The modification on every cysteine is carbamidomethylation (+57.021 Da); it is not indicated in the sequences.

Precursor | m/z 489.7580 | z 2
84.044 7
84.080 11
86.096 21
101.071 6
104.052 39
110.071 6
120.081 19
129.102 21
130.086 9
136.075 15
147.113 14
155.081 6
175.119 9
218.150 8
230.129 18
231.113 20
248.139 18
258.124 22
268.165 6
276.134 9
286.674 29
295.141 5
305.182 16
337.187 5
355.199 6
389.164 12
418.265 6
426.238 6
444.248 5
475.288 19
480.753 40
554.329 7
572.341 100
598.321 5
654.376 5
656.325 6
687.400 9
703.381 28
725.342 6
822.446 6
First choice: QFMPGLSAK
Est. probability: 99%
Calculated monoisotopic mass: 977.5004 Da; Precursor mass error: +1.0 ppm; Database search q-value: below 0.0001; From protein: DNA topoisomerase I (TGME49_234360, S8F040); Position in protein: 621-629; Taxon: Toxoplasma gondii
Explained peaks:
84.044 7 = imm Q-NH3
84.080 11 = imm K-NH3
86.096 21 = imm L/I
101.071 6 = a(1)
104.052 39 = imm M
110.071 6 = unassigned
120.081 19 = imm F
129.102 21 = y(1)-H2O
130.086 9 = y(1)-NH3
136.075 15 = unassigned
147.113 14 = y(1)
155.081 6 = internal PG
175.119 9 = unassigned
218.150 8 = y(2)
230.129 18 = unassigned
231.113 20 = unassigned
248.139 18 = a(2)
258.124 22 = b(2)-H2O
268.165 6 = internal PGL
276.134 9 = b(2)
286.674 29 = y(6)++
295.141 5 = unassigned
305.182 16 = y(3)
337.187 5 = unassigned
355.199 6 = internal PGLS
389.164 12 = b(3)-H2O
418.265 6 = y(4)
426.238 6 = internal PGLSA
444.248 5 = unassigned
475.288 19 = y(5)
480.753 40 = parent-H2O++
554.329 7 = y(6)-H2O
572.341 100 = y(6)
598.321 5 = unassigned
654.376 5 = unassigned
656.325 6 = b(6)-H2O
687.400 9 = unassigned
703.381 28 = y(7)
725.342 6 = unassigned
822.446 6 = unassigned

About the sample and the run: The sample material stems from Toxoplasma gondii ME49. Conditions of this sample: strain: ME49; extract: in-gel tryptic digest. The sample was digested using trypsin. MS instrument: Orbitrap Eclipse.